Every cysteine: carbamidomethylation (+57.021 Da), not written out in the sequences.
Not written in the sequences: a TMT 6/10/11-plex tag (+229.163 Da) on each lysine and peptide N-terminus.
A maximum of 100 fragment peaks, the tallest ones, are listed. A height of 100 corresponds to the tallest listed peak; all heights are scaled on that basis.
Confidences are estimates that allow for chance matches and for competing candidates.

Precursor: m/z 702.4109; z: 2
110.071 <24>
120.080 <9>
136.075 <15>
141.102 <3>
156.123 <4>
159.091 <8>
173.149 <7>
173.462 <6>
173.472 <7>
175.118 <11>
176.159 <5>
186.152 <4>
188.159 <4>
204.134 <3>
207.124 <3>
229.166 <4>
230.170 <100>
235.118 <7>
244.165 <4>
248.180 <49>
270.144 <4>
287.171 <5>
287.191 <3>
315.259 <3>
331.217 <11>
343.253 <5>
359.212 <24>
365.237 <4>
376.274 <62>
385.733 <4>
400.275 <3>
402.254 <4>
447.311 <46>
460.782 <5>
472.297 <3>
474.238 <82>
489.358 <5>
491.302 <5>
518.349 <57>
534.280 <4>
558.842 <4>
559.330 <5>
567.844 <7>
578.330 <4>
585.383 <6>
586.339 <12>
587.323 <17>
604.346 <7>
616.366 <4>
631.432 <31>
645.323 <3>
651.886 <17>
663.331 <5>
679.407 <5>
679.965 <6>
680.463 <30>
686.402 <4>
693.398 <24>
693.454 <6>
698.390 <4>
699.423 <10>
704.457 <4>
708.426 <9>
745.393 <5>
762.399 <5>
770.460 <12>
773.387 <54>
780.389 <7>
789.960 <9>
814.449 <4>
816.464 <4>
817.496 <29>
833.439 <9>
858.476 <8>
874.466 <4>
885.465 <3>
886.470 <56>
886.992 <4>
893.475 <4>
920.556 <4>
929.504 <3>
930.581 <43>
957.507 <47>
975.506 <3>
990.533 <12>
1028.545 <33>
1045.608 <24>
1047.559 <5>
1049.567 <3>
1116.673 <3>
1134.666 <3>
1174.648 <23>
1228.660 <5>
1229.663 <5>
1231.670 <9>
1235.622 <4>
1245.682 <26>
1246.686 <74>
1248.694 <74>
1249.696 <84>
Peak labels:
ion	m/z
y1 +K	376.274
y2 +A	447.311
y3 +A	518.349
y4 +L	631.432
y6 +DA	817.496
y7 +L	930.581
y8 +D	1045.608
b1 +E	359.212
b2 +D	474.238
b3 +L	587.323
b5 +DA	773.387
b6 +L	886.470
b7 +A	957.507
b8 +A	1028.545
a1	331.217
a3	559.330
a5	745.393
a6	858.476
prec-H2O 2+	693.398
intact tag	230.170
Peptide candidates:
1) EDLDALAAK, 0.99
Modifications: only the fixed ones
Precursor error: -0.1 ppm
Share of listed intensity explained: 49%
Bond coverage: 7 of 8
Measured neutral mass: 1402.807 Da

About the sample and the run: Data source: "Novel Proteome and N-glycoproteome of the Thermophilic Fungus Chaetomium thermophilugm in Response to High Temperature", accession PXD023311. Organism: Thermochaetoides thermophila. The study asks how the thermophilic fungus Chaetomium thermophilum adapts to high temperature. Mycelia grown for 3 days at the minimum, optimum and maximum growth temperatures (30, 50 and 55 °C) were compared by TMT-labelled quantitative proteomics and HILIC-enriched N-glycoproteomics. Sample details: strain: CGMCC 3.17990; material: mycelium; medium: CCM medium; time: 3 days growth; temperature: 30, 50 and 55 °C mixed in one TMT set; fraction: 7. The enzyme used for digestion was trypsin. Run on Q Exactive Plus, fragmented with HCD.